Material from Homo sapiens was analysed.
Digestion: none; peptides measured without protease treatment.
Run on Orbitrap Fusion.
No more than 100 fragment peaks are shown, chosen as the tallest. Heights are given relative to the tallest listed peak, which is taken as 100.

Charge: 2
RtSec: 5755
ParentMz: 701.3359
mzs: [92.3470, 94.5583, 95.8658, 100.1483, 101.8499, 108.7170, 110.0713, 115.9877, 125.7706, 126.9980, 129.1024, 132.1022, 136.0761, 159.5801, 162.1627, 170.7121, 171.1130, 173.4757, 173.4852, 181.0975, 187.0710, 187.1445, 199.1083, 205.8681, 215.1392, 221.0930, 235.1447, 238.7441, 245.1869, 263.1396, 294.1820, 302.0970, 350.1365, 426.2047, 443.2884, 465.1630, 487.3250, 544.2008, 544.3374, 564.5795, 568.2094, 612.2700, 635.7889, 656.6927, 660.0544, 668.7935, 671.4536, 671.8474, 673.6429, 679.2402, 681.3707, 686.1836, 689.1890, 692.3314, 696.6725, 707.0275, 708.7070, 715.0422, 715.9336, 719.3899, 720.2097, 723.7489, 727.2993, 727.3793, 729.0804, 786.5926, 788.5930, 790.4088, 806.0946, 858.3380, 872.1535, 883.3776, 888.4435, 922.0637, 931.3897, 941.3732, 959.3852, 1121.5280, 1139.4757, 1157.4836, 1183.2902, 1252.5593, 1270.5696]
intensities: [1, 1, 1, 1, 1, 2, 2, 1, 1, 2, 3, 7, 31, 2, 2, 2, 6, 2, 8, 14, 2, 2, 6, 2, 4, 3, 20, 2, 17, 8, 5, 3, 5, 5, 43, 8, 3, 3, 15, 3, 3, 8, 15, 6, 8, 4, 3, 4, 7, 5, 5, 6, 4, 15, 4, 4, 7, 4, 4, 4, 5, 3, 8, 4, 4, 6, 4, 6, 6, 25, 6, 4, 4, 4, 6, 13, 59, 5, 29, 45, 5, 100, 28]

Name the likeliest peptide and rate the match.
YVYGEDMTPTLL
P(correct): 99%
Other candidates: none found

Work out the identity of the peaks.
1252.5593 = b11-H2O | 959.3852 = b8 | 1157.4836 = b10 | 443.2884 = y4 | 136.0761 = immonium Y | 1139.4757 = b10-H2O | 1270.5696 = b11 | 858.3380 = b7 | 235.1447 = a2 | 245.1869 = y2 | 544.3374 = y5 | 692.3314 = precursor-H2O++ | 181.0975 = internal TP-H2O | 941.3732 = b8-H2O | 465.1630 = internal YGED | 263.1396 = b2 | 612.2700 = b5 | 727.2993 = b6 | 132.1022 = y1 | 790.4088 = y7 | 199.1083 = internal TP | 171.1130 = internal TP-CO | 931.3897 = a8 | 350.1365 = internal YGE | 426.2047 = b3 | 1121.5280 = y10-H2O | 215.1392 = internal TL | 302.0970 = internal GED | 221.0930 = internal YG | 187.1445 = internal TL-CO | 187.0710 = internal GE

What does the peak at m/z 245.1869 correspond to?
m/z 245.1869, ion y2, the last 2 residues (LL), charge 1+.

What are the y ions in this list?
y1, y2, y4, y5 and y7.